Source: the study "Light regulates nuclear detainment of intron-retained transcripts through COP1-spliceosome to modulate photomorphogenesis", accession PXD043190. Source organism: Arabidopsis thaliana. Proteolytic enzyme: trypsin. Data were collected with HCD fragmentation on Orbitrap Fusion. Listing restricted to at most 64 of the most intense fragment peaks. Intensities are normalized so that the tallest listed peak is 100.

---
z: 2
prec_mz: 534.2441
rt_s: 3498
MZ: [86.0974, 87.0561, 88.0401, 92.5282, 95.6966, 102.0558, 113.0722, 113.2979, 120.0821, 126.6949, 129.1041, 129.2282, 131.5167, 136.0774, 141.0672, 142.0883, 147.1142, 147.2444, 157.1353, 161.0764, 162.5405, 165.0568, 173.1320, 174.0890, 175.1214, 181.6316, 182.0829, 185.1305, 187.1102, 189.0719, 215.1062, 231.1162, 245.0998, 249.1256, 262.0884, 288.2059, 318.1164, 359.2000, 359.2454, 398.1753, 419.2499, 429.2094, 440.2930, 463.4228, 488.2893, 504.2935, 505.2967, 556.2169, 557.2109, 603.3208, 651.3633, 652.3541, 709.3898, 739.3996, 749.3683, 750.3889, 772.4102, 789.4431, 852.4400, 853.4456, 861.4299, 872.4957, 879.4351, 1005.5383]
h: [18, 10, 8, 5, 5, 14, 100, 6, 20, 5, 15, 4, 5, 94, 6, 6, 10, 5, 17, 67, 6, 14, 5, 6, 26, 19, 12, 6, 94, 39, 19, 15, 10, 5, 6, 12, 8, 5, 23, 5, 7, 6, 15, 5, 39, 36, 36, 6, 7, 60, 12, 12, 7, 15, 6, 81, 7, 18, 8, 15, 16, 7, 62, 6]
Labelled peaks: 175.1214 y1+ +R | 288.2059 y2+ +I | 359.2454 y3+ +A | 488.2893 y4+ +E | 603.3208 y5+ +D | 750.3889 y6+ +F | 879.4351 y7+ +E | 189.0719 b2+ +GM | 318.1164 b3+ +E | 861.4299 y7-H2O+ | 161.0764 a2+ | 86.0974 Imm-L/I | 88.0401 Imm-D | 102.0558 Imm-E | 120.0821 Imm-F
First choice: GMEFDEAIR (99%)
PTMs: none; Formula: C45H70N12O16S; Intensity explained: 40%; Backbone bonds with an ion: 7 of 8; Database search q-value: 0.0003; Observed mass: 1066.474 Da; Order not shown by the fragments: G1-M2